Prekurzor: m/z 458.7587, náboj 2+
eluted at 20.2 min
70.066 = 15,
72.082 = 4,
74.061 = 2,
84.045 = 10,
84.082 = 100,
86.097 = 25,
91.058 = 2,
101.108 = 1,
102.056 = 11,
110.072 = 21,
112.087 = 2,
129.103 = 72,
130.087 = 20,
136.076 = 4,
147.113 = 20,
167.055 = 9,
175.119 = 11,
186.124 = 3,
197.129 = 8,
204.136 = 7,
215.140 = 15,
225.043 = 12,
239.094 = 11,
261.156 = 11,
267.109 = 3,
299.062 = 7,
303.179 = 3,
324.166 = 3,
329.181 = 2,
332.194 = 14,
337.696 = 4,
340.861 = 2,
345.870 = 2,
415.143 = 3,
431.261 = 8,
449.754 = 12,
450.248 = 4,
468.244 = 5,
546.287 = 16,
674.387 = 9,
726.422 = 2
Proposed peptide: ELKDVAGGK - 99%
PTMs: none | Molecular formula: C39H69N11O14 | Theoretical neutral mass: 915.5025 Da | Error: +0.3 ppm | Intensity explained: 76% | Cleavages seen: 7 of 8 | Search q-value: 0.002 | Neutral mass: 915.503 Da
Peak identities:
m/z 147.11: y1
m/z 204.14: y2
m/z 261.16: y3
m/z 332.19: y4
m/z 431.26: y5
m/z 546.29: y6
m/z 674.39: y7
m/z 337.70: y7^2
m/z 129.10: y1-H2O
m/z 130.09: y1-NH3
m/z 186.12: y2-H2O
m/z 329.18: y7-NH3^2
m/z 468.24: b4-H2O
m/z 102.06: a1
m/z 215.14: a2
m/z 449.75: prec-H2O^2
m/z 450.25: prec-NH3^2
m/z 72.08: imm(V)
m/z 84.05: imm(E-H2O)
m/z 84.08: imm(K-NH3)
m/z 86.10: imm(L/I)
m/z 101.11: imm(K)

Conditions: Species of origin: Arabidopsis thaliana. Sample conditions: strain: Col-0; material: roots; treatment: naphthyl acetic acid; dose: 5 µM; time: 3 days after treatment (17 days growth); medium: 0.3x Murashige and Skoog, 1% sucrose, liquid; extract: anti-GFP co-immunoprecipitation of crosslinked microsomes. The protease used was trypsin. What were the spectra measured on? Q Exactive.